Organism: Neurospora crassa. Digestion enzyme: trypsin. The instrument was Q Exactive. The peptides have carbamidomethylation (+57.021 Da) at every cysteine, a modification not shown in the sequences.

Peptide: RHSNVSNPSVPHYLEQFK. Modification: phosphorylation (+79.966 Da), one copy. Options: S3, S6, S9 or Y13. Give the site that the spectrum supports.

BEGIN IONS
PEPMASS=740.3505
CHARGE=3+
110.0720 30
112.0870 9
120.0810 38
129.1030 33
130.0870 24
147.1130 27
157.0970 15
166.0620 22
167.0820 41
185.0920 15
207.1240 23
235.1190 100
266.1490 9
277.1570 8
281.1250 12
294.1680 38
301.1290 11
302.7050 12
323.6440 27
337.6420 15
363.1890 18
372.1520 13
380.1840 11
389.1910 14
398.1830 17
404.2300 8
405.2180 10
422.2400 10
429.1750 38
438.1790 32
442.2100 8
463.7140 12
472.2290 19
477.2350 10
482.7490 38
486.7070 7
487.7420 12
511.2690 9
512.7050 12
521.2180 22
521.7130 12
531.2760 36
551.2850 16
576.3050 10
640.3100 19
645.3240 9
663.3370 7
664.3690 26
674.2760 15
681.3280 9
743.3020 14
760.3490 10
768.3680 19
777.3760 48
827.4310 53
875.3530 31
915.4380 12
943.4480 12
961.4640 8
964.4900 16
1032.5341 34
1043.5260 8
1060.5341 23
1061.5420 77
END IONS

With the modification at S3, the peptide reads RHS[Phospho]NVSNPSVPHYLEQFK. Take b5^2 at 337.6420 and b5 at 674.2760: this evidence fits S3 and not S6. The observation of b7^2 at 438.1790, b5 at 674.2760 and b7 at 875.3530 is consistent with S3 and inconsistent with S9. For y7^2 at 482.7490, y6 at 827.4310 and y8 at 1061.5420, S3 gives a match and placement on Y13 gives none.

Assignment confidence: very strong
Assigned peaks: 110.07 = H immonium | 112.09 = R-NH3 immonium | 120.08 = F immonium | 129.10 = y1-H2O | 130.09 = y1-NH3 | 147.11 = y1 | 157.10 = int(PS-CO) | 167.08 = int(PS-H2O) | 185.09 = int(PS) | 207.12 = int(PH-CO) | 235.12 = int(PH) | 277.16 = y2-NH3 | 294.17 = b2 | 301.13 = int(HY) | 337.64 = b5^2 | 363.19 = b3-H3PO4 | 372.15 = b6-H2O^2 | 389.19 = b7-H3PO4^2 | 398.18 = int(PHY) | 404.23 = y3-H2O | 405.22 = y3-NH3 | 422.24 = y3 | 429.18 = b7-H2O^2 | 438.18 = b7^2 | 477.24 = b4-H3PO4 | 482.75 = y7^2 | 486.71 = b8^2 | 511.27 = int(PHYL) | 521.22 = b9-H2O^2 | 521.71 = b9-NH3^2 | 531.28 = y8^2 | 551.29 = y4 | 576.31 = b5-H3PO4 | 640.31 = int(PHYLE) | 663.34 = b6-H3PO4 | 664.37 = y5 | 674.28 = b5 | 743.30 = b6-H2O | 768.37 = int(PHYLEQ) | 777.38 = b7-H3PO4 | 827.43 = y6 | 875.35 = b7 | 961.46 = b9-H3PO4 | 964.49 = y7 | 1043.53 = y8-H2O | 1060.53 = b10-H3PO4 | 1061.54 = y8